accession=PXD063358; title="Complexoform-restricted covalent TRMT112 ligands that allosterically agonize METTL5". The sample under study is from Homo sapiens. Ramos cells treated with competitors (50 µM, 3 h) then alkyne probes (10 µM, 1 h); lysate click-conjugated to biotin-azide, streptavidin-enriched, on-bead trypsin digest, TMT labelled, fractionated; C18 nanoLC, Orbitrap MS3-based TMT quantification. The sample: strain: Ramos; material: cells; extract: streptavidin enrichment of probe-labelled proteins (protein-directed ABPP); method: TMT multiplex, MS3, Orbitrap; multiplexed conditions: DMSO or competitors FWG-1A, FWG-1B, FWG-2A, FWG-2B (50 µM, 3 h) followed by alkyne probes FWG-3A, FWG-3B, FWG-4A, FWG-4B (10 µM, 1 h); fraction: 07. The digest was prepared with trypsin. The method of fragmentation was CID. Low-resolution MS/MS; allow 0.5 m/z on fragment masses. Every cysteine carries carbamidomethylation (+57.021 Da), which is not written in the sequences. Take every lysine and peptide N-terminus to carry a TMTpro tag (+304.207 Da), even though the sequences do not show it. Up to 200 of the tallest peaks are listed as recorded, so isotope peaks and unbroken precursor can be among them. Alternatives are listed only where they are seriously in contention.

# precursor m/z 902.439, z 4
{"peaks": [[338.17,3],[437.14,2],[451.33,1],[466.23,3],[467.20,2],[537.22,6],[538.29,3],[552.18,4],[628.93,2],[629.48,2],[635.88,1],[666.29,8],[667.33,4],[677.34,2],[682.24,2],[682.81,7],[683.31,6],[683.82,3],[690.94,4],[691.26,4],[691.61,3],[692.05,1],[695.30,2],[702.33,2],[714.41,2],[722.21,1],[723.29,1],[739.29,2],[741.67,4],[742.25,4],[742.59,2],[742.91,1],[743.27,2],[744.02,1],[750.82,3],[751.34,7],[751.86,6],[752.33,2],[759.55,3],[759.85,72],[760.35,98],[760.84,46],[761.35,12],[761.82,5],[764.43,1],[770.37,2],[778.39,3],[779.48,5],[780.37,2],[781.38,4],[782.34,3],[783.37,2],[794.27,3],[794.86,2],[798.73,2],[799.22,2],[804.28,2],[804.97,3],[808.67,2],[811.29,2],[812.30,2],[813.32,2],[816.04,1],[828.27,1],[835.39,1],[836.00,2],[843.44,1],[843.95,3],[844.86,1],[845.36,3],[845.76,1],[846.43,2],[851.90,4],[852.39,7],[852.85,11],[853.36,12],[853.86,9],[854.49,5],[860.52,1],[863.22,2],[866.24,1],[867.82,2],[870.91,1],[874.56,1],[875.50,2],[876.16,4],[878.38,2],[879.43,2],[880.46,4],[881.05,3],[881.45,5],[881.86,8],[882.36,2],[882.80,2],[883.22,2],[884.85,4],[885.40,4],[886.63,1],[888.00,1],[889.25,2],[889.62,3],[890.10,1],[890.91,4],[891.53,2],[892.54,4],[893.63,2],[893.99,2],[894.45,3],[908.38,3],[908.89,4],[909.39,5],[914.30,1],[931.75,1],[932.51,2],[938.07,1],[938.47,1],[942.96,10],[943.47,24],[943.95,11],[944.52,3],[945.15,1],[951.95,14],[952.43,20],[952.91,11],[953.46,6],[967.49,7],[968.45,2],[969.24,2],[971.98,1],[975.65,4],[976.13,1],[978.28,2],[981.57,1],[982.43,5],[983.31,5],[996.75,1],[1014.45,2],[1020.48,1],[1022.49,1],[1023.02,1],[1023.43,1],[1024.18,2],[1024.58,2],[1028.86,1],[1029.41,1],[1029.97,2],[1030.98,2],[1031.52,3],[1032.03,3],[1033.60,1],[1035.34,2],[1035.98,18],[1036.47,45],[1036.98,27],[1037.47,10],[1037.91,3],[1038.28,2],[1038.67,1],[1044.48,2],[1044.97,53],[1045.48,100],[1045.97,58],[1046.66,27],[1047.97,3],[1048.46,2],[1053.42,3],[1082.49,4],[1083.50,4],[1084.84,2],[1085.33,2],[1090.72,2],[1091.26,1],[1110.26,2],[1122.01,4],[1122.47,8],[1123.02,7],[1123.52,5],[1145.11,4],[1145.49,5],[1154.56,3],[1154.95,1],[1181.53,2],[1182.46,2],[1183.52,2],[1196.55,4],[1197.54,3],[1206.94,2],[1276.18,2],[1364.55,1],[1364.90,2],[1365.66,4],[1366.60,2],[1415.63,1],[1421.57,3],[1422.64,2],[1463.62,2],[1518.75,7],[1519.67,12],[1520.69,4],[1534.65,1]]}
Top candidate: SPTTSPIYHNGQDLSWPGPANDSTLEAQYR
Estimated confidence: 0.99
Elemental formula: C152[13C]7H237N41[15N]2O53
Cleavages seen: 15 of 29
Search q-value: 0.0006
Taxon: Homo sapiens
What each peak is: y2 338.17, y3 466.23, y4 537.22, y4 M+1 538.29, y5 666.29, y5 M+1 667.33, b4 691.26, y14 2+ 759.85, b5 778.39, y6 779.48, y6 M+1 780.37, y15 2+ 853.36, y7 880.46, b15-H2O 2+ 942.96, y25 3+ or y17-H2O 2+ 943.95, b15 2+ 952.43, y8 967.49, y8 M+1 968.45, b16-H2O 2+ 1035.98, b16 2+ 1045.48, y9 1082.49, b18 2+ 1122.47, y10 1196.55, y10 M+1 1197.54, y13 1421.57, y13 M+1 1422.64, y14 1518.75